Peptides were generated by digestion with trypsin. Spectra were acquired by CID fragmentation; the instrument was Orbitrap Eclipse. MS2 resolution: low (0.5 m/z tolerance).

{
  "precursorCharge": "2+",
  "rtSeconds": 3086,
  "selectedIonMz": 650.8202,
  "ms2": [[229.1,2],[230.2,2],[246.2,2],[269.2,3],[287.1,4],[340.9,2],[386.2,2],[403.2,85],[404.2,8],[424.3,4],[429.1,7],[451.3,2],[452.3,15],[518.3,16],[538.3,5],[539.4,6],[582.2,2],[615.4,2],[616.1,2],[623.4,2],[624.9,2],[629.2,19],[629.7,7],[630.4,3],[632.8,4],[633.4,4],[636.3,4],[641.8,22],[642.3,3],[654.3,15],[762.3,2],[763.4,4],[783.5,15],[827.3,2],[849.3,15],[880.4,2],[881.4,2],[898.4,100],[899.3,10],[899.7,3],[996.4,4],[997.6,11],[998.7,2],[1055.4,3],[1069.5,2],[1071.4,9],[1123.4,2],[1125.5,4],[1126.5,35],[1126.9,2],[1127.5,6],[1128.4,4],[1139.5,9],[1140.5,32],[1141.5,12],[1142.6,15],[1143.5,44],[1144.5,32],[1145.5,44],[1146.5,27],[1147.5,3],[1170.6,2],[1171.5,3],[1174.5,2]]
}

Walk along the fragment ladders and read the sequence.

The neutral mass calculated from the precursor m/z 650.8202 and charge 2+ is 1299.626 Da.

Beginning at water plus a proton (19.018), read the y ions from the C-terminus:
y 403.2: +384.2 = a gap (residues unknown)
y 518.3: +115.1 = D
y 849.3: +331.0 = a gap (residues unknown)
Last y ion to whole peptide (MH+): 451.3 = F with the terminal +304.21

Beginning at a proton (1.007), read the b ions from the N-terminus:
b1 452.3: +451.3 = F with the terminal +304.21
b2 539.4: +87.1 = S
b3 654.3: +114.9 = D
b4 783.5: +129.2 = E
b5 898.4: +114.9 = D
b6 997.6: +99.2 = V
b7 1126.5: +128.9 = E
Last b -> MH+ - H2O (whole peptide): 156.1 = R

Match: [TMTpro]-FSDEDVER, calculated mass 1299.627 Da.

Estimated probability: 99%
Fragment ions: 287.1 y2-NH3 | 386.2 y3-NH3 | 403.2 y3 | 404.2 y3 isotope | 424.3 a1 | 452.3 b1 | 518.3 y4 | 539.4 b2 | 629.2 y5-H2O | 636.3 b3-H2O | 641.8 p-H2O++ | 654.3 b3 | 783.5 b4 | 849.3 y7 | 880.4 b5-H2O | 898.4 b5 | 899.3 b5 isotope | 997.6 b6 | 998.7 b6 isotope | 1126.5 b7